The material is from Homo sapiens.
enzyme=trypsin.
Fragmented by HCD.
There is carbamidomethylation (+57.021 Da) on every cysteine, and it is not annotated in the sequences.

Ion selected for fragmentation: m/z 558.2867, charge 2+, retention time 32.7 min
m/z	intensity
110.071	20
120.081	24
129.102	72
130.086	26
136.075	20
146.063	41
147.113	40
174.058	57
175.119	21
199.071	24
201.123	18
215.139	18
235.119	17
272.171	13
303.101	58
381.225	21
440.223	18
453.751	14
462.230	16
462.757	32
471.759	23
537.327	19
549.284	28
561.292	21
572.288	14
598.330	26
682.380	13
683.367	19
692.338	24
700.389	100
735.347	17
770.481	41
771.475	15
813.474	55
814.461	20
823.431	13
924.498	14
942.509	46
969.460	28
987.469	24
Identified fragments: y1 +K (147.11), y3 +PH (381.23), y4 +R (537.33), y5 +Y (700.39), y6 +I (813.47), y7 +E (942.51), y7^2 (471.76), b1 +(+42.01)-M (174.06), b2 +E (303.10), b5 +IYR (735.35), b7 +PH (969.46), y1-H2O (129.10), y1-NH3 (130.09), y5-NH3 (683.37), y7-H2O (924.50), y7-H2O^2 (462.76), a1 (146.06), parent-H2O^2 (549.28), PH internal (235.12), Imm-H (110.07), Imm-Y (136.08)
Top hit: (+42.01)-MEIYRPHK
Posterior probability: 0.99
Other candidates: none
Intensity explained: 67%